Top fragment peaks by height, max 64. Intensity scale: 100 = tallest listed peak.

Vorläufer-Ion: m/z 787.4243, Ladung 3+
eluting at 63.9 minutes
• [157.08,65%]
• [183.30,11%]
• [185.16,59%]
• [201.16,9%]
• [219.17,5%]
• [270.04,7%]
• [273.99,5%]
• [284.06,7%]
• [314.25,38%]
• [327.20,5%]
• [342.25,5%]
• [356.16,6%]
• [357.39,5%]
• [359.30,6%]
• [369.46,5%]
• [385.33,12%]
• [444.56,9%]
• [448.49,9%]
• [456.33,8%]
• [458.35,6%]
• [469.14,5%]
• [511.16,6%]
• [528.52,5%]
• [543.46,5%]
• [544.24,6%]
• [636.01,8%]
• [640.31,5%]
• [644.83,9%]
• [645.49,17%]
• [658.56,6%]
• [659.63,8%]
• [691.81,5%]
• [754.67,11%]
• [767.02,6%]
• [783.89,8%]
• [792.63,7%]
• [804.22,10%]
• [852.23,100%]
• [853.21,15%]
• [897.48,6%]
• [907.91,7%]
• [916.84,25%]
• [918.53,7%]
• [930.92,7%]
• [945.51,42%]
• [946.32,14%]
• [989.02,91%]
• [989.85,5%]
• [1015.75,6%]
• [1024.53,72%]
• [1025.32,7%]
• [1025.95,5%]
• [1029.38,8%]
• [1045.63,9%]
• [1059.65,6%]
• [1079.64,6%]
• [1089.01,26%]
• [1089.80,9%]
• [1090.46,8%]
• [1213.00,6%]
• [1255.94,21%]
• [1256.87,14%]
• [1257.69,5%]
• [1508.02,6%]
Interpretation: ALEASGEPVGGHPITSLVTVNGVR (secure, 99%)
PTMs: none | Elemental formula: C102H170N30O34 | Precursor neutral mass: 2359.251 Da | Order not fixed by the main ion series: A1-L2, P8-H12, P13-I14, T15-V18, T19-R24
Interpreted peaks: a2+ or y1-H2O+ = 157.08, b2+ = 185.16, b3+ = 314.25, b4+ = 385.33, b7-H2O+ = 640.31, y6+ = 645.49, y17++ = 852.23, y18++ = 916.84, y19++ = 945.51, y20++ = 989.02, y21++ = 1024.53, y10+ = 1045.63, y22-H2O++ = 1079.64, y22++ = 1089.01, y12+ = 1255.94, y12+ 13C = 1256.87

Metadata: Taxonomy: Methylorubrum extorquens PA1. Recorded for this sample: strain: PA1; material: bacterial cells. Proteins were proteolysed with trypsin. Instrument and fragmentation method: Orbitrap Fusion, HCD. Expect fragment mass errors of up to 0.5 m/z.